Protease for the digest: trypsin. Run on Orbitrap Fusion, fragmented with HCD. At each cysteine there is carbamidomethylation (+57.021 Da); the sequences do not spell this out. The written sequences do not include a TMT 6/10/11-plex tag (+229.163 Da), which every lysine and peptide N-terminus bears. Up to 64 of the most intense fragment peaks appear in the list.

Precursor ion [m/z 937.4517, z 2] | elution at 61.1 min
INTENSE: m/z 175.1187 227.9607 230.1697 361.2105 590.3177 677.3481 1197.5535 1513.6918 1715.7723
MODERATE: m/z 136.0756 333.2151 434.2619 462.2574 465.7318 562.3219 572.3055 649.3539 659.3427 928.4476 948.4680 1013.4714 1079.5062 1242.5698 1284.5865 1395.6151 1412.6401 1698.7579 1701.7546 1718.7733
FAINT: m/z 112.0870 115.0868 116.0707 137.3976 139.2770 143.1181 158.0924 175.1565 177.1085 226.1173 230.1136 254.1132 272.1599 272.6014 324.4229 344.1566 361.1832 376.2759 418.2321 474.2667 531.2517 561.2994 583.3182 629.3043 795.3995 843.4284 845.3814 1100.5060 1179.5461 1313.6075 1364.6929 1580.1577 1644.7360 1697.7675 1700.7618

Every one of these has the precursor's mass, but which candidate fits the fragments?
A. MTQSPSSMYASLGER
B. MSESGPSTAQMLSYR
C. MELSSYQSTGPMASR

A, namely MTQSPSSMYASLGER. How many b and y ions does each candidate match? 19 for A, 3 for B and 4 for C.

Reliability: 99%
Identified fragments: 175.1187 y1 +R, 361.1832 y3 +GE, 474.2667 y4 +L, 561.2994 y5 +S, 795.3995 y7 +YA, 1013.4714 y9 +SM, 1100.5060 y10 +S, 1197.5535 y11 +P, 1284.5865 y12 +S, 1412.6401 y13 +Q, 1513.6918 y14 +T, 361.2105 b1 +M, 462.2574 b2 +T, 590.3177 b3 +Q, 677.3481 b4 +S, 948.4680 b7 +PSS, 1079.5062 b8 +M, 1242.5698 b9 +Y, 1313.6075 b10 +A, 158.0924 y1-NH3, 344.1566 y3-NH3, 1179.5461 y11-H2O, 1395.6151 y13-NH3, 572.3055 b3-H2O, 659.3427 b4-H2O, 843.4284 b6-H2O, 333.2151 a1, 434.2619 a2, 562.3219 a3, 649.3539 a4, 928.4476 p-H2O(2+), 230.1136 TQ internal, 272.1599 ASL internal, 112.0870 imm(R-NH3), 136.0756 imm(Y), 230.1697 intact tag